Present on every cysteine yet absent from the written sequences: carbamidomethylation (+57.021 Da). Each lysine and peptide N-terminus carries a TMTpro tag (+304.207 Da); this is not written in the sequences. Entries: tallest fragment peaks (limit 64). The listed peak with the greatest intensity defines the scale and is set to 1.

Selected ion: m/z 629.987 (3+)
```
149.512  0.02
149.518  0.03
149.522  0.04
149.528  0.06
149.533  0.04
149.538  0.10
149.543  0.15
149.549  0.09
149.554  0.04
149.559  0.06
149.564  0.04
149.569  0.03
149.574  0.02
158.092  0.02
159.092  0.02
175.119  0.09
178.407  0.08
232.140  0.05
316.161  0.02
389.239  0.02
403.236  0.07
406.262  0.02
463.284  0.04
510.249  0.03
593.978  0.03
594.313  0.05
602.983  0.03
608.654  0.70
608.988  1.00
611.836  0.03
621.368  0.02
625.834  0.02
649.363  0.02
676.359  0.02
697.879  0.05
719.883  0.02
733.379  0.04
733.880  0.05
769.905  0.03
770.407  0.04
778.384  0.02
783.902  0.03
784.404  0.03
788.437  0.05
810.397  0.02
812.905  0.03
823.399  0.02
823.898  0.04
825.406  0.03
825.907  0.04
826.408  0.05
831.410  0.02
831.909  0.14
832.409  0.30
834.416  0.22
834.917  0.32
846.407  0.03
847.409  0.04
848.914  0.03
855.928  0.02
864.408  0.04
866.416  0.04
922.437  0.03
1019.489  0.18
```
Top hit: TGWRPGSGFTNTM(+15.99)R [0.90]
Mods: oxidation on M13 | Molecular formula: C75[13C]7H127N23[15N]2O24S | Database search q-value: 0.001 | Protein match: Pyruvate kinase PKM (PKM, P14618) | Residues: 513-526 | Taxon: Homo sapiens | Measured neutral mass: 1886.939 Da | Cleavage: one end was not made by the enzyme | Residues whose order the peaks leave open: P5-F9
Peak assignments:
175.119,y(1)
406.262,b(1)
463.284,b(2)
649.363,b(3)
403.236,b(4)++
625.834,b(9)++
676.359,b(10)++
733.379,b(11)++
783.902,b(12)++
158.092,y(1)-NH3
778.384,y(7)-CH4SO
922.437,y(9)-CH4SO
1019.489,y(10)-CH4SO
788.437,b(4)-NH3
848.914,b(13)-NH3++
621.368,a(3)
608.654,precursor-CH4SO+++
159.092,imm(W)
608.988,precursor-CH4SO+++ iso1
733.880,b(11)++ iso1
784.404,b(12)++ iso1

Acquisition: Sample source (organism): Homo sapiens. Conditions of this sample: strain: HCT116; material: cell lysate; extract: soluble fraction after 48-58 °C heat gradient; multiplexed treatments: water control, O-acetyl-ADP-ribose, ADP-ribose, nicotinamide, NAD, AMP (1 mM each). The peptides come from proteins digested with trypsin. Instrument = Orbitrap Fusion Lumos; fragmentation = HCD.